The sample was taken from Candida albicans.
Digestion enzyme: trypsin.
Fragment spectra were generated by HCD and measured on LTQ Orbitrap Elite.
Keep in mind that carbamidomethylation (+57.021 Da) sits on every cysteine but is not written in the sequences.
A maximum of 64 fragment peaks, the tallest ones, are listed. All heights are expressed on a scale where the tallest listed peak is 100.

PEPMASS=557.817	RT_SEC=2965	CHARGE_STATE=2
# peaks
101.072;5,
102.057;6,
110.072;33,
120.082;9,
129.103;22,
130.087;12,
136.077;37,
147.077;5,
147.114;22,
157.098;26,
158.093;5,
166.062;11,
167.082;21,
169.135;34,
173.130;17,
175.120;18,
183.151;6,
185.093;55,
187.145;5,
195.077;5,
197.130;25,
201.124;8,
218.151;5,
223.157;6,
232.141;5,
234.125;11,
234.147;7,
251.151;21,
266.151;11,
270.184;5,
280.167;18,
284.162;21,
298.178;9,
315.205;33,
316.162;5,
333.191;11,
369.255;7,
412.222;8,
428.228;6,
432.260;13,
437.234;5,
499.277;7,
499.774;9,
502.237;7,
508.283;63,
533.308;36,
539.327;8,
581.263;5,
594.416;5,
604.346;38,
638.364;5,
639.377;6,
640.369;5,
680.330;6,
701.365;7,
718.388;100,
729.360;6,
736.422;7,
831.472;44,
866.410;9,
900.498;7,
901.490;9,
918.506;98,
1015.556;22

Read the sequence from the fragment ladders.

Taking the precursor at m/z 557.817 with its charge of 2+, we get a neutral mass of 1113.619 Da.

The y series goes from the C-terminus, and its starting value is water plus a proton (19.018):
y1 175.120: +156.102 = R
y3 333.191: +158.071 = a gap consistent with A + S, or G + T
y4 432.260: +99.069 = V
y5 533.308: +101.048 = T
y6 604.346: +71.038 = A
y7 718.388: +114.042 = N
y8 831.472: +113.084 = L/I
y9 918.506: +87.034 = S
y10 1015.556: +97.050 = P
From the last y ion to the whole peptide (MH+): 99.07 = V

We read the b series from the N-terminus, starting from a proton (1.007):
b2 197.130: +196.123 = a gap consistent with P + V
b3 284.162: +87.032 = S

So far the sequence reads VPSLNATV[158.071]R, with masses in place of the unread parts. L stands for leucine or isoleucine, which have the same mass.

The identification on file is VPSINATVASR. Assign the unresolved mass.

The gap of 158.071 is AS, calculated 158.069.
The whole peptide comes to 1113.614 Da, against 1113.619 measured.

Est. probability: 99%
Fragment ions: 718.388 y7; 918.506 y9; 508.283 y10++; 185.093 PS internal; 831.472 y8; 604.346 y6; 533.308 y5; 169.135 a2; 157.098 PS-CO internal; 197.130 b2; 1015.556 y10; 284.162 b3; 167.082 PS-H2O internal; 175.120 y1; 280.167 PSI-H2O internal; 173.130 SI-CO internal; 432.260 y4; 266.151 b3-H2O; 333.191 y3; 298.178 PSI internal; 499.774 y10-NH3++; 412.222 PSIN internal; 201.124 SI internal; 900.498 y9-H2O; 701.365 y7-NH3; 499.277 y10-H2O++; 316.162 y3-NH3; 158.093 y1-NH3